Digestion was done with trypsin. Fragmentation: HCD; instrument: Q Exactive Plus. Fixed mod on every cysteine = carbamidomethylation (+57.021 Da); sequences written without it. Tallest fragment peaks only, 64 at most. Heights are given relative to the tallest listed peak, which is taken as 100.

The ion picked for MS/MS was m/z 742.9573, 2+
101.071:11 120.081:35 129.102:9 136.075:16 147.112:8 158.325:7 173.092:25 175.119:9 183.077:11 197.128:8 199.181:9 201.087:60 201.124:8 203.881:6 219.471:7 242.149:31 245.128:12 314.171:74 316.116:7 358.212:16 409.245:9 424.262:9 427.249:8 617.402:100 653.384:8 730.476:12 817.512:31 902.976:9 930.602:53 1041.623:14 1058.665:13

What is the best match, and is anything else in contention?
EALLQISIPFLLK, 0.99

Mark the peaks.
101.071 Q immonium, 120.081 F immonium, 129.102 y1-H2O, 147.112 y1, 173.092 a2, 183.077 b2-H2O, 201.087 b2, 201.124 int(IS), 242.149 int(LQ), 245.128 int(PF), 314.171 b3, 358.212 int(IPF), 409.245 b4-H2O, 427.249 b4, 617.402 y5, 730.476 y6, 817.512 y7, 930.602 y8, 1041.623 y9-NH3, 1058.665 y9

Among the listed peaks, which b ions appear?
b2, b3 and b4.

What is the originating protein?
Protein Niban 2 (NIBAN2, Q96TA1), residues 494 to 506.